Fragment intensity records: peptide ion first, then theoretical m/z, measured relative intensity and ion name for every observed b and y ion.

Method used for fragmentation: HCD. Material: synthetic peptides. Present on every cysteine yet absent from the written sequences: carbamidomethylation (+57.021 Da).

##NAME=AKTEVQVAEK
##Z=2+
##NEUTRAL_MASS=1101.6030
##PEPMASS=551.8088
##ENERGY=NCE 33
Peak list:
147.113 | 339 y1; 200.139 | 459 b2; 301.187 | 97 b3;
347.193 | 112 y3; 446.261 | 88 y4; 516.290 | 197 y9++;
574.320 | 71 y5; 673.388 | 189 y6; 802.430 | 336 y7;
903.478 | 999 y8

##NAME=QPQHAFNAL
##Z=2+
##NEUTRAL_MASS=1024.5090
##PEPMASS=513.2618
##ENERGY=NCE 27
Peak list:
132.102 | 999 y1; 203.139 | 917 y2; 226.119 | 22 b2;
317.182 | 219 y3; 355.174 | 35 b6++; 412.196 | 317 b7++;
447.714 | 378 b8++; 449.233 | 36 y8++; 464.250 | 86 y4;
491.236 | 25 b4; 535.287 | 25 y5; 562.273 | 55 b5;
672.346 | 72 y6; 709.342 | 176 b6; 800.405 | 39 y7;
823.385 | 141 b7; 894.422 | 186 b8; 897.458 | 60 y8

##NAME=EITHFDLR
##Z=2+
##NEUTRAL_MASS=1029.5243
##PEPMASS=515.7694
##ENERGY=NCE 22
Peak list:
175.119 | 25 y1; 243.134 | 61 b2; 288.203 | 999 y2;
344.182 | 134 b3; 344.182 | 134 y5++; 394.706 | 339 y6++;
403.230 | 40 y3; 451.248 | 52 y7++; 481.241 | 49 b4;
550.298 | 138 y4; 628.309 | 19 b5; 687.357 | 97 y5;
743.336 | 615 b6; 788.405 | 206 y6; 856.420 | 15 b7

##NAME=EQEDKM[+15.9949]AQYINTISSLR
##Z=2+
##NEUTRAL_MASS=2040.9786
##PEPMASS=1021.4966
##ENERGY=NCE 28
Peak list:
175.119 | 380 y1; 258.108 | 213 b2; 375.235 | 172 y3;
462.267 | 770 y4; 575.351 | 302 y5; 630.273 | 134 b5;
676.399 | 314 y6; 770.911 | 591 y13++; 777.308 | 164 b6;
790.442 | 919 y7; 828.425 | 466 y14++; 848.345 | 202 b7;
892.946 | 359 y15++; 903.526 | 691 y8; 956.975 | 157 y16++;
1066.589 | 999 y9; 1139.467 | 128 b9; 1194.648 | 815 y10;
1265.685 | 946 y11; 1412.720 | 547 y12; 1540.815 | 135 y13

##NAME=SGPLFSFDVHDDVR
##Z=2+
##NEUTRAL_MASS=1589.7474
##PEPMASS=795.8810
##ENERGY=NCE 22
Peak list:
175.119 | 70 y1; 242.114 | 151 b3; 274.187 | 999 y2;
355.198 | 206 b4; 389.214 | 108 y3; 502.266 | 347 b5;
504.241 | 119 y4; 544.264 | 243 b10++; 618.786 | 189 y10++;
641.300 | 289 y5; 723.854 | 678 y12++; 740.369 | 221 y6;
752.365 | 150 y13++; 851.393 | 98 b8; 855.396 | 200 y7;
1002.464 | 320 y8; 1087.521 | 105 b10; 1089.496 | 880 y9;
1236.564 | 545 y10; 1317.575 | 630 b12; 1349.648 | 69 y11;
1416.643 | 93 b13

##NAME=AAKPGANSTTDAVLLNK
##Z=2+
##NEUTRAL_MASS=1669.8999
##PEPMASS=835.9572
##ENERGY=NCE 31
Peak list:
143.081 | 31 b2; 147.113 | 159 y1; 261.156 | 657 y2;
271.176 | 106 b3; 368.229 | 57 b4; 374.240 | 335 y3;
425.251 | 28 b5; 487.324 | 328 y4; 496.288 | 54 b6;
507.746 | 61 b11++; 543.265 | 88 b12++; 586.392 | 78 y5;
592.799 | 61 b13++; 610.331 | 38 b7; 657.429 | 213 y6;
697.363 | 30 b8; 700.873 | 999 y14++; 764.920 | 389 y15++;
772.456 | 78 y7; 800.439 | 27 y16++; 873.504 | 85 y8;
974.552 | 94 y9; 1014.485 | 112 b11; 1061.584 | 145 y10;
1085.522 | 154 b12; 1175.627 | 117 y11; 1184.591 | 250 b13;
1246.664 | 61 y12; 1297.675 | 169 b14; 1303.685 | 138 y13;
1400.738 | 953 y14; 1410.759 | 62 b15; 1524.802 | 29 b16